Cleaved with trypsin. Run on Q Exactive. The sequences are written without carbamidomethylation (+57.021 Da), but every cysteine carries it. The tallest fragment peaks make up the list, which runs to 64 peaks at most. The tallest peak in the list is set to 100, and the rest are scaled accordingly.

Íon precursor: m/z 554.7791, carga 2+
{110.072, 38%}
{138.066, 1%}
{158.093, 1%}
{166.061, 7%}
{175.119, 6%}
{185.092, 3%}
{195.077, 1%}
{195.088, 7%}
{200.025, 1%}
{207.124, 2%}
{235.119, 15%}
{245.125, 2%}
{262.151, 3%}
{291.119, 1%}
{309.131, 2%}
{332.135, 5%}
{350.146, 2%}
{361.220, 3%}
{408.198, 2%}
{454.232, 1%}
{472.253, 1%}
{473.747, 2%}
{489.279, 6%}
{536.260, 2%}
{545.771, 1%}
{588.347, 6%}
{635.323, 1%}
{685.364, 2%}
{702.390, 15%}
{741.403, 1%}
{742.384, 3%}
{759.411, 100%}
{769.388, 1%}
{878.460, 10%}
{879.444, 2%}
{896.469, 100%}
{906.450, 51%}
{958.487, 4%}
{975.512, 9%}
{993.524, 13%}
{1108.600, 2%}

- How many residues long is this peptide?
  Number of residues: 10.

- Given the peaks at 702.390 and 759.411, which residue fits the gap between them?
  With a residue mass of 57.021, glycine (G) matches the gap of 57.021.

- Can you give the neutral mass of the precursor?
  Result 1107.544 Da; calc: (m/z − 1.00728) × 2.

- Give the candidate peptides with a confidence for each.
  DPHGNVQVSR (confidence 0.99)

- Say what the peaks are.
  y1 (175.119), y2 (262.151), y3 (361.220), y4 (489.279), y5 (588.347), y6 (702.390), y7 (759.411), y8 (896.469), y9 (993.524), b3 (350.146), y1-17 (158.093), y2-17 (245.125), y4-17 (472.253), y6-17 (685.364), y7-18 (741.403), y7-17 (742.384), y8-18 (878.460), y8-17 (879.444), y9-18 (975.512), b2-18 (195.077), b3-18 (332.135), a2 (185.092), prec-18^2 (545.771), int(HG) (195.088), int(PH-28) (207.124), int(PH) (235.119), int(HGN) (309.131), int(HGNV) (408.198), imm(H) (110.072)

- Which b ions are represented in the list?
  b3.

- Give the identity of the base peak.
  m/z 896.469, ion y8, the last 8 residues (HGNVQVSR), charge 1+.